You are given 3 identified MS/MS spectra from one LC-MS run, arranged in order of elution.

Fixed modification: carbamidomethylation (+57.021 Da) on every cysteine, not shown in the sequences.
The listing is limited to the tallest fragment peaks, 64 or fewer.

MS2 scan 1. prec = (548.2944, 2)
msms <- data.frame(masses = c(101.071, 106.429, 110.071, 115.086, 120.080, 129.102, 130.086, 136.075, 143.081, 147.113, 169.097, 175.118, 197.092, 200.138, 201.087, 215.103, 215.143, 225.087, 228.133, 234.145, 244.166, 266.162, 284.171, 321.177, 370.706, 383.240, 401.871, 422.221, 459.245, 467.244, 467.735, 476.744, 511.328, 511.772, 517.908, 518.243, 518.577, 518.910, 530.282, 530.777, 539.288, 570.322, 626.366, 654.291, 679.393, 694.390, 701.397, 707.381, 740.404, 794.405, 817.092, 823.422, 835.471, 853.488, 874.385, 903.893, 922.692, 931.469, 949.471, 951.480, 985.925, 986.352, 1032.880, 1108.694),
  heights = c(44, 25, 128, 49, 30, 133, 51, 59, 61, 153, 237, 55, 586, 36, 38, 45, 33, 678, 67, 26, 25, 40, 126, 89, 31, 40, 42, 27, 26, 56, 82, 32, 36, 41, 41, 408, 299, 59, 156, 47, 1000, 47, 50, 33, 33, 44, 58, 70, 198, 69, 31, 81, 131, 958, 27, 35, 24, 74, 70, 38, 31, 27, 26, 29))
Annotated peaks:
147.113	y1+ +K
284.171	y2+ +H
383.240	y3+ +V
626.366	y5+ +DK
740.404	y6+ +N
370.706	y6++
853.488	y7+ +L
949.471	b8+
129.102	y1-H2O+
130.086	y1-NH3+
266.162	y2-H2O+
835.471	y7-H2O+
225.087	b2-H2O+
794.405	b7-H2O+
931.469	b8-H2O+
215.103	a2+
539.288	precursor-H2O++
200.138	LN-CO internal
228.133	LN internal
110.071	imm. H
Plausible peptides:
- [Acetyl]-AELNDKVHK - secure

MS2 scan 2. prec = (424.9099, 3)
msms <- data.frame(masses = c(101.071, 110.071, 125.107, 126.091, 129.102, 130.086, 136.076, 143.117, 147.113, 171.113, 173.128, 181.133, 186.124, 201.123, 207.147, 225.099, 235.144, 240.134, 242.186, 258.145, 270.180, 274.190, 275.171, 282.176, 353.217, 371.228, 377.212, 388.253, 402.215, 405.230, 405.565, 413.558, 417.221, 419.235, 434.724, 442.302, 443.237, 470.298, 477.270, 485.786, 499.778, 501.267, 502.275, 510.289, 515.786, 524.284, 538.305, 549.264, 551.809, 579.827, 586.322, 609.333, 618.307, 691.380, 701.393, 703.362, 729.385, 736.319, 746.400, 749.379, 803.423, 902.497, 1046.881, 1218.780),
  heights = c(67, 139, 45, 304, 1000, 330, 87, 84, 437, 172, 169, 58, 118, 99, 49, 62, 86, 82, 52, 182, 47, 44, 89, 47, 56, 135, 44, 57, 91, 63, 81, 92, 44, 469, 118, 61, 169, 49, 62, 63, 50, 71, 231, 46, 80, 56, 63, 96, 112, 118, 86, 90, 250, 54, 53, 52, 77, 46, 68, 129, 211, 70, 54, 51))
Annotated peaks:
147.113	y1+ +K
275.171	y2+ +Q
388.253	y3+ +I
618.307	y5+ +DD
746.400	y6+ +K
803.423	y7+ +G
402.215	y7++
902.497	y8+ +V
502.275	y9++ +T
551.809	y10++ +V
171.113	b1+ +[Acetyl]-K
270.180	b2+ +V
371.228	b3+ +T
470.298	b4+ +V
443.237	b8++
499.778	b9++ +I
129.102	y1-H2O+
130.086	y1-NH3+
258.145	y2-NH3+
729.385	y6-NH3+
353.217	b3-H2O+
510.289	b5-NH3+
377.212	b7-NH3++
434.724	b8-NH3++
143.117	a1+
242.186	a2+
442.302	a4+
419.235	precursor-NH3+++
173.128	VT-CO internal
186.124	GK internal
201.123	VT internal
101.071	imm. Q
Plausible peptides:
- [Acetyl]-KVTVGKDDIQK - secure

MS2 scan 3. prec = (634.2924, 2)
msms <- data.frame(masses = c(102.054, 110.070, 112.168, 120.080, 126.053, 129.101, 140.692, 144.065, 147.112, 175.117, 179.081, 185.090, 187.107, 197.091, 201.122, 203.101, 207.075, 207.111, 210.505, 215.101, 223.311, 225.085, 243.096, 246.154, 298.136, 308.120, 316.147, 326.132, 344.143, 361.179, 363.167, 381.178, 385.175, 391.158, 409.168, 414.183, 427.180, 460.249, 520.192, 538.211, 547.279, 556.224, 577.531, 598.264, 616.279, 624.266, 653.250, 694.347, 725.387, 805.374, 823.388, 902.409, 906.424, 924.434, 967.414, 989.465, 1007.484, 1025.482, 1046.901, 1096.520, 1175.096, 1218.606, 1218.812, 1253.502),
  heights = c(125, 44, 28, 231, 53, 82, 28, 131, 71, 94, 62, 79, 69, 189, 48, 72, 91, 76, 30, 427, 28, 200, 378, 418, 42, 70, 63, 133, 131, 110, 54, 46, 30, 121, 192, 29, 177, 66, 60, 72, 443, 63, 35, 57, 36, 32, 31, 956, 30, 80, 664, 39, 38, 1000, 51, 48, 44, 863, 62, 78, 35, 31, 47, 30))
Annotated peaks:
175.117	y1+ +R
246.154	y2+ +A
361.179	y3+ +D
460.249	y4+ +V
547.279	y5+ +S
694.347	y6+ +F
823.388	y7+ +E
924.434	y8+ +T
1025.482	y9+ +T
1096.520	y10+ +A
243.096	b2+ +[Acetyl]-EA
344.143	b3+ +T
805.374	y7-H2O+
906.424	y8-H2O+
225.085	b2-H2O+
326.132	b3-H2O+
427.180	b4-H2O+
556.224	b5-H2O+
144.065	a1+
215.101	a2+
316.147	a3+
185.090	TT-H2O internal
187.107	SV internal
203.101	TT internal
102.054	imm. E
120.080	imm. F
Plausible peptides:
- [Acetyl]-EATTEFSVDAR - secure

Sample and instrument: Sample organism: Homo sapiens. Protein cleavage by trypsin. Dissociation method: HCD.